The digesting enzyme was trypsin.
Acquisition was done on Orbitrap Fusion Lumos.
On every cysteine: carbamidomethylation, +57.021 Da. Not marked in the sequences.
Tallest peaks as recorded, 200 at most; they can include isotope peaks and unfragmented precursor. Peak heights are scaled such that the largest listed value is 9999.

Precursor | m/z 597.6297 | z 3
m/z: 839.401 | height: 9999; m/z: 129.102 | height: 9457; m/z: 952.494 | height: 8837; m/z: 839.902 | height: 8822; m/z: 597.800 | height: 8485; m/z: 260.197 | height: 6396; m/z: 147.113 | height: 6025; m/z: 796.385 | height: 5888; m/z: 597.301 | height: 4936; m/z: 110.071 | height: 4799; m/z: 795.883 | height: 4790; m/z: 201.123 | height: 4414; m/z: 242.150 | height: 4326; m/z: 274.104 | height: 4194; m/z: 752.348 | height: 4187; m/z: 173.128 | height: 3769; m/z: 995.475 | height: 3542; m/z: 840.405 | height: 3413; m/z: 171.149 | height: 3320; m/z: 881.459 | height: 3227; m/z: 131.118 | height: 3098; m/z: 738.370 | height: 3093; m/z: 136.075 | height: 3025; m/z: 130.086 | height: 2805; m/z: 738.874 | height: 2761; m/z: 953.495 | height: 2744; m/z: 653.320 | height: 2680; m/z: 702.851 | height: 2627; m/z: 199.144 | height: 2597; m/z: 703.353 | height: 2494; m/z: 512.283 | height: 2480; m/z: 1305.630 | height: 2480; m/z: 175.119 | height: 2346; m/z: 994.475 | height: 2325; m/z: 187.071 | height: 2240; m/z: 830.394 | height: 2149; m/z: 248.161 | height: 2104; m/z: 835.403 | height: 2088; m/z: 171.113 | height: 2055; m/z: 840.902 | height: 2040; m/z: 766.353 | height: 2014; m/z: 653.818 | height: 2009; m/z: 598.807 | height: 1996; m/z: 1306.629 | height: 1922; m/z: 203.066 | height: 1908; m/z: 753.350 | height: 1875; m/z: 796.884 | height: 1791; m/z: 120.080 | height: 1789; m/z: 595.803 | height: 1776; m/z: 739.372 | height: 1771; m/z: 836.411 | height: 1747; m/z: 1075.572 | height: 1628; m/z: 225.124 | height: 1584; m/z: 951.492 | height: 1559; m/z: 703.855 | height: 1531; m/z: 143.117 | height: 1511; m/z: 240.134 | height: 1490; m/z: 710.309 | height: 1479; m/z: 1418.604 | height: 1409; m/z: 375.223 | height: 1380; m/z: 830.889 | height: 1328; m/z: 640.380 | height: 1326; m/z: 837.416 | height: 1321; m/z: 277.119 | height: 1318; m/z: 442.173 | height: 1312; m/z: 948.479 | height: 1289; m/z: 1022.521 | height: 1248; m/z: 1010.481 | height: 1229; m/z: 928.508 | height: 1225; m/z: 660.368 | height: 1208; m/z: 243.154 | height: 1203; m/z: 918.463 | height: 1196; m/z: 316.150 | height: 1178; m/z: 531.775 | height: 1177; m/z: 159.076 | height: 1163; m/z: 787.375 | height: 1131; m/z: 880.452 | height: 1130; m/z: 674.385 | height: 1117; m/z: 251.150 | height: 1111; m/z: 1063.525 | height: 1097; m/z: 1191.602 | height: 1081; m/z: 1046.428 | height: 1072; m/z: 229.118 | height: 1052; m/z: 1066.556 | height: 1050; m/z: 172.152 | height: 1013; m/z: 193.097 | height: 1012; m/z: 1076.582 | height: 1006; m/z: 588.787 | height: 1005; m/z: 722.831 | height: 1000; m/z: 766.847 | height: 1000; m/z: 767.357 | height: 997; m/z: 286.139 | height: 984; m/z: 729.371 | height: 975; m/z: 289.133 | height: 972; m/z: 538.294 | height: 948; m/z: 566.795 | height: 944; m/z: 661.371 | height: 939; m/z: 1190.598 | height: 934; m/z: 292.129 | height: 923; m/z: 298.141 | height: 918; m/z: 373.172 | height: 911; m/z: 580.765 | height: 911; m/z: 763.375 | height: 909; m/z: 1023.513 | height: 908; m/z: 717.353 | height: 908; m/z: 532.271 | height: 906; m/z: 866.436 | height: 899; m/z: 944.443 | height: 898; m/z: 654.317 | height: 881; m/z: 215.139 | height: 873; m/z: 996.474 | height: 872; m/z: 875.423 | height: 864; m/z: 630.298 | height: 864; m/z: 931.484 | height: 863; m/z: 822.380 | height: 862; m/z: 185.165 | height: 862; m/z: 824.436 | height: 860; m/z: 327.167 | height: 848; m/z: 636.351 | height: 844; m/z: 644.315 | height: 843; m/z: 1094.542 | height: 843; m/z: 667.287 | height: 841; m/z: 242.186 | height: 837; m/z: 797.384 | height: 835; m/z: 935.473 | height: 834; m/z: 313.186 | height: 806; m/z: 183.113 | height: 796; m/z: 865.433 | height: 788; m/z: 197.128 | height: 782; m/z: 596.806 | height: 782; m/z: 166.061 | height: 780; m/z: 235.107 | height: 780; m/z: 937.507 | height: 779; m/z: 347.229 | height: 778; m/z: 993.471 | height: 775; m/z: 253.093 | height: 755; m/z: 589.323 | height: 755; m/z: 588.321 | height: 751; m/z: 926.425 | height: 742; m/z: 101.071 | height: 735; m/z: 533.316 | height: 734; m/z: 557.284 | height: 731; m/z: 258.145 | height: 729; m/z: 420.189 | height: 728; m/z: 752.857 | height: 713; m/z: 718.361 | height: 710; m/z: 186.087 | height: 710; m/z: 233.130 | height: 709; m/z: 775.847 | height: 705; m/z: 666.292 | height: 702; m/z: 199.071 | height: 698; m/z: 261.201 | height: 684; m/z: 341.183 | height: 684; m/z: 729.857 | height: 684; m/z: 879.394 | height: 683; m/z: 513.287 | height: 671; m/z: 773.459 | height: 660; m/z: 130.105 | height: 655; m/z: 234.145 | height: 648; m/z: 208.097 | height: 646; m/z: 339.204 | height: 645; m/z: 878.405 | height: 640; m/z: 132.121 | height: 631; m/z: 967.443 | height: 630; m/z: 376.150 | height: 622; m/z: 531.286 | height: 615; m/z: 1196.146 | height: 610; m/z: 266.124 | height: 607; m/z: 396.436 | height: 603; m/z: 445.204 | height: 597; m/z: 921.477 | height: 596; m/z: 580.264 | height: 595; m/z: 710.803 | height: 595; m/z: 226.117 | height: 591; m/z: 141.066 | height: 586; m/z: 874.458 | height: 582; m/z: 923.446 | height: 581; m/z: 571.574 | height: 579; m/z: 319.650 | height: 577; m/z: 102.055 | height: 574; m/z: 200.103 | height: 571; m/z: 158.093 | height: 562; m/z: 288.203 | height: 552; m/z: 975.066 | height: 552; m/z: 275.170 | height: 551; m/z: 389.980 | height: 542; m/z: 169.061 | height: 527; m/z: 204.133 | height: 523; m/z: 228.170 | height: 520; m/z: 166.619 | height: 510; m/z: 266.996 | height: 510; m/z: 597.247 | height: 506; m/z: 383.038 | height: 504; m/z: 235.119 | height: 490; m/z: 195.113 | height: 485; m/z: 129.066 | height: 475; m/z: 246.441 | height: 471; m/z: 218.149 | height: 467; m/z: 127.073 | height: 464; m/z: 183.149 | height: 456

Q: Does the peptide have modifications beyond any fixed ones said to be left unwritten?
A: No, none.

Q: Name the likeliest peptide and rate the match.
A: ISDAVDDFCKKHDIK (prob. 99%)

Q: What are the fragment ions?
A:
y14 2+: 839.401
y1-H2O: 129.102
y14 2+ 13C: 839.902
y2: 260.197
y1: 147.113
y13 2+ 13C: 796.385
imm(H): 110.071
y13 2+: 795.883
b2: 201.123
internal SDA: 274.104
a2: 173.128
y14 2+ 13C2: 840.405
y12 2+: 738.370
y1-NH3: 130.086
y12 2+ 13C: 738.874
y10 2+: 653.320
y11 2+: 702.851
y11 2+ 13C: 703.353
y4: 512.283
y10: 1305.630
y14-H2O 2+: 830.394
y14 2+ 13C3: 840.902
b13 2+: 766.353
y10 2+ 13C: 653.818
y10 13C: 1306.629
y13 2+ 13C2: 796.884
imm(F): 120.080
y9 2+: 595.803
y12 2+ 13C2: 739.372
y8: 1075.572
y11 2+ 13C2: 703.855
y3: 375.223
y14-H2O 2+ 13C: 830.889
y5: 640.380
y7: 928.508
b3: 316.150
y13-NH3 2+: 787.375
y9 13C: 1191.602
y8 13C: 1076.582
internal DAV: 286.139
y12-H2O 2+: 729.371
y8 2+: 538.294
y9: 1190.598
b3-H2O: 298.141
internal SDAV: 373.172
y10 2+ 13C2: 654.317
y10-H2O 2+: 644.315
y2-H2O: 242.186
y13 2+ 13C3: 797.384
b2-H2O: 183.113
y2 13C: 261.201
y12-NH3 2+: 729.857
y4 13C: 513.287
y1-H2O 13C: 130.105
Probably mixed in: LQAGYQANLSK, charge 2, m/z 596.82; its peaks: y2 234.145, b2 242.150, b3 313.186, y3 347.229, y6 660.368, y8 880.452, y9 951.492